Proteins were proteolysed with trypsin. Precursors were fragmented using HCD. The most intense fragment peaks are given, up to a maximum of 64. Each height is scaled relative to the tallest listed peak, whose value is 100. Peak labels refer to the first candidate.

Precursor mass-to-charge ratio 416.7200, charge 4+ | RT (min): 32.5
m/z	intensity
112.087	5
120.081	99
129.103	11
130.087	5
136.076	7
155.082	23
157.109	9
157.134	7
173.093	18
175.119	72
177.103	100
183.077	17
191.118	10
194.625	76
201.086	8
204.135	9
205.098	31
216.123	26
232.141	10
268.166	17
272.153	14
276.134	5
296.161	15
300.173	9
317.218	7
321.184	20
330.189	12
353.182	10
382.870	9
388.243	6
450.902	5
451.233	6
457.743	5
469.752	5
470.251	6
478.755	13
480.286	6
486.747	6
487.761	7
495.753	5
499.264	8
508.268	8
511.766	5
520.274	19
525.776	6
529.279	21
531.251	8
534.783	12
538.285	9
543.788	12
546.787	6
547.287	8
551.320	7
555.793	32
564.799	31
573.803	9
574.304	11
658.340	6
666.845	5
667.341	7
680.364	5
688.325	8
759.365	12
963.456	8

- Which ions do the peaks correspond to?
  R-NH3 immonium: 112.087
F immonium: 120.081
y3^3: 130.087
y1-H2O: 157.109
a2: 173.093
y1: 175.119
int(GF-CO): 177.103
b2-H2O: 183.077
y3^2: 194.625
b2: 201.086
int(GF): 205.098
int(GFA): 276.134
b3-H2O: 296.161
y5-H2O^2: 321.184
y5^2: 330.189
b4-H2O: 353.182
y10^3: 382.870
y3: 388.243
y12^3: 450.902
y12^3 13C: 451.233
y8-H2O^2: 478.755
y8^2: 487.761
y9-H2O^2: 529.279
y9^2: 538.285
y10-H2O^2: 564.799
y10^2: 573.803
y10^2 13C: 574.304
y12-H2O^2: 666.845
y12-NH3^2: 667.341

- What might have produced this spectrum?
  {"EAIGFATTVDRDGRR": "very strong"}